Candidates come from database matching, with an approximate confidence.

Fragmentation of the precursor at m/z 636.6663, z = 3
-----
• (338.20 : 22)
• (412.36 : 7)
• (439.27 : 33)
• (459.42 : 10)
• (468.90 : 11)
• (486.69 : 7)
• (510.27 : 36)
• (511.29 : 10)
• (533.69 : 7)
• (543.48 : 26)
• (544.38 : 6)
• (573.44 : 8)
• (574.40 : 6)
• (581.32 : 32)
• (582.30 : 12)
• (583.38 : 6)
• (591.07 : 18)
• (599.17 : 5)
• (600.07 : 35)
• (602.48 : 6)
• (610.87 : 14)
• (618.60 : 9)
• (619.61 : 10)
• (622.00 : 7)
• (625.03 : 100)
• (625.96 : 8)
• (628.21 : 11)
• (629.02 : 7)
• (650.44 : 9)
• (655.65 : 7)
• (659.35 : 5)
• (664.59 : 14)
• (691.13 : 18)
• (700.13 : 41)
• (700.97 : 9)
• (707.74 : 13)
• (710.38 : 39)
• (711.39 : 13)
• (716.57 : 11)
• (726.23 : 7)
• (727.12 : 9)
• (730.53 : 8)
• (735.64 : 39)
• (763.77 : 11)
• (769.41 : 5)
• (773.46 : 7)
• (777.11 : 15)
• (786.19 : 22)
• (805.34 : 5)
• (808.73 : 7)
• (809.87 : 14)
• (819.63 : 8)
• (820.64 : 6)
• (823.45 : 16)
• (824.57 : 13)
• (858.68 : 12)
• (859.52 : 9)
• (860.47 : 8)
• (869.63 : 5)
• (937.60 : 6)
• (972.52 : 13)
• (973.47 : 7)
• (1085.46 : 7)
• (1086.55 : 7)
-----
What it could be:
* EYALNNGPILIEAATYR | 99%
Modifications: none | Precursor mass error: -0.9 ppm | Backbone bonds with an ion: 11 of 16 | Neutral mass: 1906.977 Da
What each peak is: y2 at 338.20 | y7^2 at 412.36 | y3 at 439.27 | y8^2 at 468.90 | b9^2 at 486.69 | y4 at 510.27 | y4 isotope at 511.29 | b10^2 at 543.48 | y5 at 581.32 | y5 isotope at 582.30 | b11-H2O^2 at 591.07 | b11^2 at 600.07 | y11^2 at 602.48 | y12-H2O^2 at 650.44 | y12^2 at 659.35 | b12^2 at 664.59 | b13^2 at 700.13 | y6 at 710.38 | y6 isotope at 711.39 | y13^2 at 716.57 | b14^2 at 735.64 | b15-H2O^2 at 777.11 | b15^2 at 786.19 | y7-H2O at 805.34 | y15^2 at 808.73 | y7 at 823.45 | b16-H2O^2 at 858.68 | b9 at 972.52 | b9 isotope at 973.47 | b10 at 1085.46

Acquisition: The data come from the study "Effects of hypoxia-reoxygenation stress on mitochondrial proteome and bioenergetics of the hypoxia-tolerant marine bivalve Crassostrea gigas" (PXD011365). Sample organism: Magallana gigas. Conditions of this sample: material: gill mitochondria; extract: phosphoprotein-enriched mitochondrial proteins. Protease for the digest: trypsin. Fragment m/z values are accurate only to about 0.5.